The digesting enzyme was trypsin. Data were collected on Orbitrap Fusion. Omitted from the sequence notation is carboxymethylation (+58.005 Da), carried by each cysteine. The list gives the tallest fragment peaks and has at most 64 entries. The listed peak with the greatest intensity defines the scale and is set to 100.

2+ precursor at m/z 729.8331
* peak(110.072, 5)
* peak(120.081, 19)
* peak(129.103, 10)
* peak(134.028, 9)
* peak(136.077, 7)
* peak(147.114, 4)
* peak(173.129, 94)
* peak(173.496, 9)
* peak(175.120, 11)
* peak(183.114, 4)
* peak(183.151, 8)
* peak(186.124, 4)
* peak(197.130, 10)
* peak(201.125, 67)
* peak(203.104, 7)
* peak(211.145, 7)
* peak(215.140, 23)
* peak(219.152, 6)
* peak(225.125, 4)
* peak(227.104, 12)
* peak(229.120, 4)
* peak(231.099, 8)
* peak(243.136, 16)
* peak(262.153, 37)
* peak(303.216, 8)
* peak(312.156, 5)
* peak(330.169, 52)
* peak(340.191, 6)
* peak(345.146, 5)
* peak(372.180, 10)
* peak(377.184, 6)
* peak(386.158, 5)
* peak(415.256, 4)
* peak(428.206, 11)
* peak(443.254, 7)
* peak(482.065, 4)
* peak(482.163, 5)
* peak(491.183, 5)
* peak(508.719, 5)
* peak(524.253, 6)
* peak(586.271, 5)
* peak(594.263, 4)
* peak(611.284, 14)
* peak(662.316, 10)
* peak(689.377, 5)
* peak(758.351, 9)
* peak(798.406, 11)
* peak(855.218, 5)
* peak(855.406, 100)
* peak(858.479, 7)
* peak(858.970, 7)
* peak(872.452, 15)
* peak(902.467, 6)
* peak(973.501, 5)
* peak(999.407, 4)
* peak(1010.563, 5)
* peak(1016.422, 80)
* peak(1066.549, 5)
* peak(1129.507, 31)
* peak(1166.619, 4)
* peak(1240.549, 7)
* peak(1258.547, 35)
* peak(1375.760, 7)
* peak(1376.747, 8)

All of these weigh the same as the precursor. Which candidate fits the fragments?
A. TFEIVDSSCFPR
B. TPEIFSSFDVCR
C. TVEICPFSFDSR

The answer is C, TVEICPFSFDSR. Matched b and y ions stand at 1 for A, 1 for B and 15 for C.

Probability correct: 0.99
Ion assignments: y1 at 175.120 | y2 at 262.153 | y3 at 377.184 | y4 at 524.253 | y5 at 611.284 | y6 at 758.351 | y7 at 855.406 | y7(2+) at 428.206 | y8 at 1016.422 | y8(2+) at 508.719 | y9 at 1129.507 | y10 at 1258.547 | b2 at 201.125 | b3 at 330.169 | b4 at 443.254 | y5-NH3 at 594.263 | y10-H2O at 1240.549 | b2-H2O at 183.114 | b3-H2O at 312.156 | a2 at 173.129 | a4 at 415.256 | EI-CO internal at 215.140 | EI-H2O internal at 225.125 | VE internal at 229.120 | EI internal at 243.136 | imm. F at 120.081